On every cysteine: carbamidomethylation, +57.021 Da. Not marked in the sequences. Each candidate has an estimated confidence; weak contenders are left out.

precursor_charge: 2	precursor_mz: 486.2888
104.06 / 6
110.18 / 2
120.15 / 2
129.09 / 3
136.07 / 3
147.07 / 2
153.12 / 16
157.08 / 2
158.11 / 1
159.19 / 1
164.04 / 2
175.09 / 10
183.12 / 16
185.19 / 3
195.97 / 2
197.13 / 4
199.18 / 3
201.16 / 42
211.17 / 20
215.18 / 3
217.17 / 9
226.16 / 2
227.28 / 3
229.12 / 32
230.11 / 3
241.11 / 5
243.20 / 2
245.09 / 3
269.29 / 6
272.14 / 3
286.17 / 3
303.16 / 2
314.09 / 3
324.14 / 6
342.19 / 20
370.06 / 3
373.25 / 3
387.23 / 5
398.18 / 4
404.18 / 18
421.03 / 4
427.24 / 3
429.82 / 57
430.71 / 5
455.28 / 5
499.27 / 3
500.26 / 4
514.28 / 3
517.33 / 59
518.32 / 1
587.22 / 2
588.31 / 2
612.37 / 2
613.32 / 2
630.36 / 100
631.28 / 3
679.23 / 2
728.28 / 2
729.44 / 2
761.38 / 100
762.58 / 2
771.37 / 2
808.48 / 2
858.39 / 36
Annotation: y1 175.09, y2 303.16, y3 404.18, y4 517.33, y5 630.36, y6 761.38, y7 858.39, y7++ 429.82, b2 211.17, b3 342.19, b4 455.28, y1-H2O 157.08, y2-NH3 286.17, y3-NH3 387.23, y4-H2O 499.27, y4-NH3 500.26, y5-H2O 612.37, b3-H2O 324.14, a2 183.12, a3 314.09, a4 427.24, imm M 104.06, y4 M+1 518.32, y5 M+1 631.28, y6 M+1 762.58
Peptide: LPMILTQR (0.99)
Modified residues: none; Molecular formula: C43H78N12O11S; Monoisotopic mass: 970.5634 Da; Precursor mass error: -0.3 ppm; Cleavages seen: 7 of 7; Stretches of unproven order: none

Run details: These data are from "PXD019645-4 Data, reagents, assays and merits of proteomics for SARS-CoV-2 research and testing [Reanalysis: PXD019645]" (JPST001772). Digestion: trypsin. Measured on Orbitrap Fusion Lumos. Low-resolution MS/MS; allow 0.5 m/z on fragment masses.